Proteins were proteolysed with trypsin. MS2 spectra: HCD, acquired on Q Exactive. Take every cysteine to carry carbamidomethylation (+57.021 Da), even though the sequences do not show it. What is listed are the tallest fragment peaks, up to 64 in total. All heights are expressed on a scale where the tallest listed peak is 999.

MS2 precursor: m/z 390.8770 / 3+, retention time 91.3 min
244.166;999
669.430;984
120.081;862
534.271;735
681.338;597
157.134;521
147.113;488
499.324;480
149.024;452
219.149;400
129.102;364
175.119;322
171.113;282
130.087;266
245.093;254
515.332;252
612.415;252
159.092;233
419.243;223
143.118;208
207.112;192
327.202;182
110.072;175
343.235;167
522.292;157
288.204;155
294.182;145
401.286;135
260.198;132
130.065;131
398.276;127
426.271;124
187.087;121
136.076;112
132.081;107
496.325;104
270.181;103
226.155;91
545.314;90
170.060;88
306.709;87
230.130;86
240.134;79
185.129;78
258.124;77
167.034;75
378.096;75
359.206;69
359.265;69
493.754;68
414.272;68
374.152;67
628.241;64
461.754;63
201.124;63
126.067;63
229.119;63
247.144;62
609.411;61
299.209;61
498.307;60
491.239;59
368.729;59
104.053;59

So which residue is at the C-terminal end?
Lysine, i.e. K.

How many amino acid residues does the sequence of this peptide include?
Residue count: 10.

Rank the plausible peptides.
ALDDM[Oxidation]IHVLK
Probability correct: 0.99

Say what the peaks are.
104.053 Imm-M | 110.072 Imm-H | 129.102 y1-H2O | 130.087 y1-NH3 | 147.113 y1 | 157.134 a2 | 185.129 b2 | 260.198 y2 | 359.265 y3 | 461.754 y8-CH4SO^2 | 493.754 y8^2 | 496.325 y4 | 609.411 y5